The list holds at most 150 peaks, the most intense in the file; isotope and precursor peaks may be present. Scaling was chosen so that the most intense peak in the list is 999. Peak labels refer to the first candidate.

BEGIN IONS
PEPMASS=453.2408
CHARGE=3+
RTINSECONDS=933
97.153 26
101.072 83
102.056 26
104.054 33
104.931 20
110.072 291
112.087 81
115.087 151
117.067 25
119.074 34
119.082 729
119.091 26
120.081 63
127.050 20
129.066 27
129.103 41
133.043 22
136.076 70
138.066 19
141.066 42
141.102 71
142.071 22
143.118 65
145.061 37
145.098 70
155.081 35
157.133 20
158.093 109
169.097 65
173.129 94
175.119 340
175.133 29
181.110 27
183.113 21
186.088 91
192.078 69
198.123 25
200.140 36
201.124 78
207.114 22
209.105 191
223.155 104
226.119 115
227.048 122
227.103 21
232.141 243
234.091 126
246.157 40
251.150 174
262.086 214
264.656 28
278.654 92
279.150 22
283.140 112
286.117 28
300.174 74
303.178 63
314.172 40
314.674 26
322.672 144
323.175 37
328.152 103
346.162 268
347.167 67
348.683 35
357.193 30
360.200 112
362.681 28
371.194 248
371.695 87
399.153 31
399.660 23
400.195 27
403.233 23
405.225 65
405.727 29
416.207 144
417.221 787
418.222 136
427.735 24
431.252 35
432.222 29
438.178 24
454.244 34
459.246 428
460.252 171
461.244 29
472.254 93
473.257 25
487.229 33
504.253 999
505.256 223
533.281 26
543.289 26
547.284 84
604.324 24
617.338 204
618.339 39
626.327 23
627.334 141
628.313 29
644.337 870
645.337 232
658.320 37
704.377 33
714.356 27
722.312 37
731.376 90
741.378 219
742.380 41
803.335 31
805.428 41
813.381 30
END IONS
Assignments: imm. Q (101.072) | imm. H (110.072) | imm. R-NH3 (112.087) | int. SG-CO (117.067) | int. SG-H2O (127.050) | int. PA-CO (141.102) | int. SG (145.061) | y1-NH3 (158.093) | int. PA (169.097) | int. LS-CO (173.129) | y1 (175.119) | a2 (181.110) | int. LS-H2O (183.113) | int. AN (186.088) | int. LS (201.124) | b2 (209.105) | int. HL-CO (223.155) | int. HL (251.150) | b5++ (278.654) | int. PAN (283.140) | y2 (303.178) | b6++ (314.172) | b6++ iso1 (314.674) | b3-H2O (328.152) | b3 (346.162) | b3 iso1 (347.167) | y3 (360.200) | b7-NH3++ (362.681) | b7++ (371.194) | b7++ iso1 (371.695) | y4-NH3 (400.195) | y4 (417.221) | y4 iso1 (418.222) | b8++ (427.735) | a4 (431.252) | b4 (459.246) | b4 iso1 (460.252) | y5-NH3 (487.229) | y5 (504.253) | y5 iso1 (505.256) | y6 (617.338) | y6 iso1 (618.339) | b6 (627.334) | y7-NH3 (714.356) | y7 (731.376) | b7 (741.378) | b7 iso1 (742.380)
ID: AHHLPANLSGGQR
Probability: 0.99
Other candidates: n/a
Chemical formula: C57H92N22O17; Calculated mass: 1356.7011 Da; Precursor mass error: -0.4 ppm; Matched intensity: 57%; Backbone bonds with an ion: 11 of 12; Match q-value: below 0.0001; From protein: ABC transporter related protein (Pden_0034, A1AY07); Location: 134-146; Measured neutral mass: 1356.701 Da

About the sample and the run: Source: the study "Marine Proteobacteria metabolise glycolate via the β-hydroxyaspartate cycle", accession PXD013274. Sample from Paracoccus denitrificans PD1222. Protein digestion was performed with trypsin. Instrument of acquisition: Q Exactive.